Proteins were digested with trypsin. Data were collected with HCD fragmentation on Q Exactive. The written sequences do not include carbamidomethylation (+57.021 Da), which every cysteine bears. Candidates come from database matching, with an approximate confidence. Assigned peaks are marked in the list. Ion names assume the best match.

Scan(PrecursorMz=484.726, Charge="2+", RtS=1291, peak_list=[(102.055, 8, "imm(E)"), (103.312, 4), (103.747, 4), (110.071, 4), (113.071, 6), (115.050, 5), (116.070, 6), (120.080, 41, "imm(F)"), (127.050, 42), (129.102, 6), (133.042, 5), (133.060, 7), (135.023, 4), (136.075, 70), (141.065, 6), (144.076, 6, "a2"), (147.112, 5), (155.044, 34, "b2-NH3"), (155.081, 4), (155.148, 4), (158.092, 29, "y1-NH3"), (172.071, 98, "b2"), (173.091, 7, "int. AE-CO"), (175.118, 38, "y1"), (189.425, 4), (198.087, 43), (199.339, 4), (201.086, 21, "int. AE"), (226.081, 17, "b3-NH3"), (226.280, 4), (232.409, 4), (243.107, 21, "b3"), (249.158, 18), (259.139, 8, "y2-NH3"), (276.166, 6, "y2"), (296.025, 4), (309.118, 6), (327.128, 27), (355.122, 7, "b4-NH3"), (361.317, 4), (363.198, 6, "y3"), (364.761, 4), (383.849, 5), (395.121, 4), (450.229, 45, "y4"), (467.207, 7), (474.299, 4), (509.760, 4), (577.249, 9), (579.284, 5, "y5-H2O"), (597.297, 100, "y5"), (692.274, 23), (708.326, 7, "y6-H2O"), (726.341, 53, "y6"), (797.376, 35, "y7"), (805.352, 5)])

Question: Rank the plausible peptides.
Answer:
* GNAEFSSTR (0.99)

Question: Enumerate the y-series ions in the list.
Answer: y1, y2, y3, y4, y5, y6 and y7.

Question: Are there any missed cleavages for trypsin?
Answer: The peptide contains none.